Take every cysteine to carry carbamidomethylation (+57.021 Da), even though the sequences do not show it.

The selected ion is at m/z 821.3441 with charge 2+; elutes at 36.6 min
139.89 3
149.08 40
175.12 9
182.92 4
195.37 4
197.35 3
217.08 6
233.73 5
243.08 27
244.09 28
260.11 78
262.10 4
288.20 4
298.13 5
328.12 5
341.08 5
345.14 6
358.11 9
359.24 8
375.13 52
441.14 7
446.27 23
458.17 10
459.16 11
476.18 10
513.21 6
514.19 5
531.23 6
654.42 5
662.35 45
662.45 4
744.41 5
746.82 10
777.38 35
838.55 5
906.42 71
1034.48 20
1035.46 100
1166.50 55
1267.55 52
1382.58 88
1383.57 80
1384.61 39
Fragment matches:
y1	175.12
y2	288.20
y3	359.24
y4	446.27
y6	662.35
y7	777.38
y8	906.42
y9	1035.46
y10	1166.50
y11	1267.55
y12	1382.58
b2	260.11
b3	375.13
b4	476.18
y13-18^2	746.82
b2-17	243.08
b3-17	358.11
b4-18	458.17
b4-17	459.16
int DT	217.08
int QD	244.09
int QDT	345.14
Top candidate: MQDTMEEN[Deamidated]SESALR (99%)
Mods: deamidation on N8
Molecular formula: C63H104N18O29S2
Error: +4.8 ppm
Share of listed intensity explained: 74%
From protein: Tyrosine-protein phosphatase non-receptor type 2 (PTPN2, P17706)
Species: Homo sapiens

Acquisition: Origin (species): Homo sapiens. For digestion, trypsin was used. The data were collected using HCD fragmentation.